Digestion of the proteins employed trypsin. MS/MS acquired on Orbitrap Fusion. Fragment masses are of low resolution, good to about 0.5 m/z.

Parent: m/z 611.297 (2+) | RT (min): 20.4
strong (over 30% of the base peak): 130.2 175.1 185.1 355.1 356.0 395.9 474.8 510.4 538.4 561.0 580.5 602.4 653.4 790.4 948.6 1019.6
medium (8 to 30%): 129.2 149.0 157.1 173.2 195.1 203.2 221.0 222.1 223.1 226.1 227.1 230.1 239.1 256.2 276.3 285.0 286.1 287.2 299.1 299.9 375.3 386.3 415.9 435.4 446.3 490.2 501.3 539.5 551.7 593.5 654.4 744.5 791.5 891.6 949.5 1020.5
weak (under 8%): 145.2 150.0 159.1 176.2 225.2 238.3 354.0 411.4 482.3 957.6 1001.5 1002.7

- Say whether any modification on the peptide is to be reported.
  None to report.

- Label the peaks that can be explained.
  276.3 y2; 375.3 y3; 538.4 y4; 653.4 y5; 790.4 y6; 395.9 y6++; 891.6 y7; 446.3 y7++; 948.6 y8; 474.8 y8++; 1019.6 y9; 510.4 y9++; 561.0 y10++; 203.2 b2; 157.1 y1-H2O; 1001.5 y9-H2O; 185.1 b2-H2O; 256.2 b3-H2O; 175.1 y1 or a2; 602.4 prec-H2O++; 539.5 y4 isotope; 654.4 y5 isotope; 791.5 y6 isotope; 949.5 y8 isotope; 1020.5 y9 isotope

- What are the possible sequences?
  TTAGTHDYVTR (firm)

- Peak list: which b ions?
  b2.

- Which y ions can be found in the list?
  y2, y3, y4, y5, y6, y7, y8, y9 and y10.

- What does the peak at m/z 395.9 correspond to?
  The identity of the m/z 395.9 peak is y6++: the last 6 residues (HDYVTR), charge 2+.